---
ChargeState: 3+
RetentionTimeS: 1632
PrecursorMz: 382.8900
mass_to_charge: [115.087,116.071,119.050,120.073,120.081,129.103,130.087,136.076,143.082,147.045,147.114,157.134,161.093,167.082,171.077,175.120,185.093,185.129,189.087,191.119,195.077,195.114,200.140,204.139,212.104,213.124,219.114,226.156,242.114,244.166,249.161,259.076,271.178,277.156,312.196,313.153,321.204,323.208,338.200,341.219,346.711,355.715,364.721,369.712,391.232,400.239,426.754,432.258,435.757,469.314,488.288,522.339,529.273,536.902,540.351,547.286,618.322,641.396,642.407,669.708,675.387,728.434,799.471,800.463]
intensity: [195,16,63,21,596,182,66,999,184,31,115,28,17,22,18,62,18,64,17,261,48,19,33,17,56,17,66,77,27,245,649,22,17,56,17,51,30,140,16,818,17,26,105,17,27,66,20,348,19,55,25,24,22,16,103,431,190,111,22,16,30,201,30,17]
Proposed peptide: YIAASTAKPPK
Posterior probability: 0.99
Competing matches: none
Precursor error: +3.2 ppm | Explained intensity: 65% | Bonds covered: 9 of 10 | Protein: tRNA (guanine(27)-N(2))-dimethyltransferase (TRMT1L, Q7Z2T5) | Observed mass: 1145.648 Da | Order not fixed by the main ion series: Y1-I2
Labelled peaks: 115.087 [int(AA-CO)], 129.103 [y1-H2O+], 130.087 [y1-NH3+], 136.076 [imm Y], 143.082 [int(AA)], 147.114 [y1+], 157.134 [int(IA-CO)], 161.093 [int(ST-CO)], 171.077 [int(ST-H2O)], 185.129 [int(IA)], 189.087 [int(ST)], 195.114 [int(PP)], 200.140 [int(AK)], 226.156 [y2-H2O+], 244.166 [y2+], 249.161 [a2+], 277.156 [b2+], 312.196 [y6-H2O++], 321.204 [y6++], 323.208 [y3-H2O+], 341.219 [y3+], 355.715 [y7-H2O++], 364.721 [y7++], 391.232 [y8-H2O++], 400.239 [y8++], 426.754 [y9-H2O++], 435.757 [y9++], 469.314 [y4+], 540.351 [y5+], 641.396 [y6+], 728.434 [y7+], 799.471 [y8+]

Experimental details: Sample species: Homo sapiens. Precursors were fragmented using HCD.